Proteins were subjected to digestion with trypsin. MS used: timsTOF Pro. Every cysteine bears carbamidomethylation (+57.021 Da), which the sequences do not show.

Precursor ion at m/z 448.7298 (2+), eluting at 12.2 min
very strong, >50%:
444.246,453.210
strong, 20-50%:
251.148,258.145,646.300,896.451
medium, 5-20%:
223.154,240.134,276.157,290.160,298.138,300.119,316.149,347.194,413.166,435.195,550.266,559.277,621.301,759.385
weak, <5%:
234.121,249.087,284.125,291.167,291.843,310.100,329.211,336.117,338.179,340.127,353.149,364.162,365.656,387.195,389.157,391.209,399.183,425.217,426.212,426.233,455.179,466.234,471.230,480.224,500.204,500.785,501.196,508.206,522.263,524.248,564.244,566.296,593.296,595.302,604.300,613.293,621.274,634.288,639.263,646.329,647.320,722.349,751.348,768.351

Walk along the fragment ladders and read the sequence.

Neutral mass 895.445 Da (precursor m/z 448.7298, 2+).

From a start of water plus a proton (19.018), the y ions read from the C-terminal end:
y2 276.157: +257.139 = a gap (could be E + K, or R + T, in either order)
y3 347.194: +71.037 = A
y4 444.246: +97.052 = P
y5 559.277: +115.031 = D
y6 646.300: +87.023 = S
y7 759.385: +113.085 = L/I
Gap from the last y ion to MH+: 137.07 = H

b ladder from the N-terminus, baseline proton = 1.007:
b2 251.148: +250.141 = a gap (could be H + L/I, in either order)
b3 338.179: +87.031 = S
b4 453.210: +115.031 = D
b5 550.266: +97.056 = P
b6 621.301: +71.035 = A
Between the last b ion and the whole peptide (MH+ - H2O): 257.14 = a gap (could be E + K, or R + T, in either order)

Putting the steps together: HLSDPA(257.139 Da). This is not a full sequence. L is written for L/I.

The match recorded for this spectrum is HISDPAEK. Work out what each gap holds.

The gap of 257.139 is EK, calculated 257.138.
Total: 895.440 Da calculated, 895.445 Da from the precursor.

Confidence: 0.99
Fragment annotation: y4 at 444.246, b4 at 453.210, b2 at 251.148, y6 at 646.300, precursor at 896.451, y2-18 at 258.145, b6 at 621.301, y7 at 759.385, a2 at 223.154, b5 at 550.266, b4-18 at 435.195, internal PAE at 298.138, y3 at 347.194, internal SDP at 300.119, internal DPAE at 413.166, y2 at 276.157, internal ISD at 316.149, y5 at 559.277, b3 at 338.179, y4-18 at 426.233, internal DPA at 284.125, a4 at 425.217